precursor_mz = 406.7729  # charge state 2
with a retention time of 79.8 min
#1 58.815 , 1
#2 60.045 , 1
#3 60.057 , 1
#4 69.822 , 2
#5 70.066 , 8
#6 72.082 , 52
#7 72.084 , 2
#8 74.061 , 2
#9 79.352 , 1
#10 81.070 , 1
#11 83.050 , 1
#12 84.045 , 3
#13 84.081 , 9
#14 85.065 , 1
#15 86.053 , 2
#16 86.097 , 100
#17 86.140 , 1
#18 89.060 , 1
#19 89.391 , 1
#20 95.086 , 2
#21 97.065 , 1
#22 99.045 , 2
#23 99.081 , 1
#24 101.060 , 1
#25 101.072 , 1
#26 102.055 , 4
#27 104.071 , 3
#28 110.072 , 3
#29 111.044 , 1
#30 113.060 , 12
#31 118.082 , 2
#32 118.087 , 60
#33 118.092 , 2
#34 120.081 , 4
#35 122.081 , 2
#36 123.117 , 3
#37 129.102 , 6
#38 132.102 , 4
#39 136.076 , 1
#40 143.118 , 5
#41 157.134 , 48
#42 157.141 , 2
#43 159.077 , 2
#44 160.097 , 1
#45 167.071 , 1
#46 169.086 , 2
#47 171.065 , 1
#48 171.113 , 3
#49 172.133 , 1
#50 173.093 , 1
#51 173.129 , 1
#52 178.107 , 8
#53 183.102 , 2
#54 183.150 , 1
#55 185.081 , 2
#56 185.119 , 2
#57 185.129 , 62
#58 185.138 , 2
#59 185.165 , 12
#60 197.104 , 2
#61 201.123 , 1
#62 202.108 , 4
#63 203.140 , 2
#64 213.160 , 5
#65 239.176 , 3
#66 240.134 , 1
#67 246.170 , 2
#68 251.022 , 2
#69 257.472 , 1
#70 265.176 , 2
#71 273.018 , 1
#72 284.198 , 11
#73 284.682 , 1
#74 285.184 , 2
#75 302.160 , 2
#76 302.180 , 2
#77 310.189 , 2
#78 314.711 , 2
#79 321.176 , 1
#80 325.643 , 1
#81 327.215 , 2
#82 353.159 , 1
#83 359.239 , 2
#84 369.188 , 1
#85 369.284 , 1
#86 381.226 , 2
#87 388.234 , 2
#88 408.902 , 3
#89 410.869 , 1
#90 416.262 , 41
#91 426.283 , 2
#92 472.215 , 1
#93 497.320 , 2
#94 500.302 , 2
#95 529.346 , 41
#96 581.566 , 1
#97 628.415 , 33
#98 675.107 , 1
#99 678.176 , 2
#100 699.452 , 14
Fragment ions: {"132.102": "y1", "203.140": "y2", "359.239": "y3", "416.262": "y4", "529.346": "y5", "265.176": "y5++", "628.415": "y6", "314.711": "y6++", "699.452": "y7", "185.129": "b2", "284.198": "b3", "157.134": "a2", "143.118": "int AV-CO", "171.113": "int AV", "185.165": "int VL-CO", "213.160": "int VL", "327.215": "int LGR", "426.283": "int VLGR", "72.082": "imm V", "86.097": "imm L/I"}
Candidate sequences:
#1 LAVLGRAL - 98%
Mods: none | Calculated monoisotopic mass: 811.5280 Da | Precursor mass error: +4.0 ppm | Bonds covered: 7 of 7 | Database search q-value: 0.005 | Neutral mass: 811.531 Da

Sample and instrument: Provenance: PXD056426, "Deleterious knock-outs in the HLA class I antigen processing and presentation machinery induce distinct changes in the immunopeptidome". Derived from Homo sapiens. Experimental condition: strain: HAP1; material: cultured cells; extract: HLA class I immunopeptides (W6/32 immunoprecipitation). The workflow contained no protease digestion step. Data were collected with HCD fragmentation on Q Exactive HF.